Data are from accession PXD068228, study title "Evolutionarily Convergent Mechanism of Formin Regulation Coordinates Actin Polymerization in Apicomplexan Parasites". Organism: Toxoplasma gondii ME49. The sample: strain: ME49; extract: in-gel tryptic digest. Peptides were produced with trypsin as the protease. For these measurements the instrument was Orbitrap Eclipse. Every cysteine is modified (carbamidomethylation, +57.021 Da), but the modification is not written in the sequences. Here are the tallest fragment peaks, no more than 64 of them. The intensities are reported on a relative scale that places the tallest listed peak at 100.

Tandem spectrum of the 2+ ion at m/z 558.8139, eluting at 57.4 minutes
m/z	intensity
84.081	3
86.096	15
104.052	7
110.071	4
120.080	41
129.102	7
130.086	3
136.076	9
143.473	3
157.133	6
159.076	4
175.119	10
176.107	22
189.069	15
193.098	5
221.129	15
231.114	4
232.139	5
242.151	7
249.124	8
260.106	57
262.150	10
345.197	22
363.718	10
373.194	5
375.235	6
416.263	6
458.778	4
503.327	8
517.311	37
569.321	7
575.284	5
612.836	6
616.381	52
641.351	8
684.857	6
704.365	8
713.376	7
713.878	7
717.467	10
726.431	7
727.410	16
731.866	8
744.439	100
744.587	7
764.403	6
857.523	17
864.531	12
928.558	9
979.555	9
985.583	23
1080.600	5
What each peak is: {"y1 +R": 175.119, "y2 +G": 232.139, "y4 +AL": 416.263, "y5 +T": 517.311, "y6 +V": 616.381, "y7 +Q": 744.439, "y8 +I": 857.523, "y9 +A": 928.558, "y10 +G": 985.583, "b2 +MG": 189.069, "b3 +A": 260.106, "b4 +I": 373.194, "y7-H2O": 726.431, "y7-NH3": 727.410, "y7-H2O++": 363.718, "a4": 345.197, "int IQ": 242.151, "imm(L/I)": 86.096, "imm(M)": 104.052}
Proposed peptide: MGAIQVTALGR (high)
Formula: C47H85N15O14S
Calculated mass: 1115.6121 Da
Error: +1.0 ppm
Matched intensity: 61%
Bond coverage: 9 of 10
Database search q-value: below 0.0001
Organism: Toxoplasma gondii
Measured neutral mass: 1115.613 Da
Order not fixed by the main ion series: A8-L9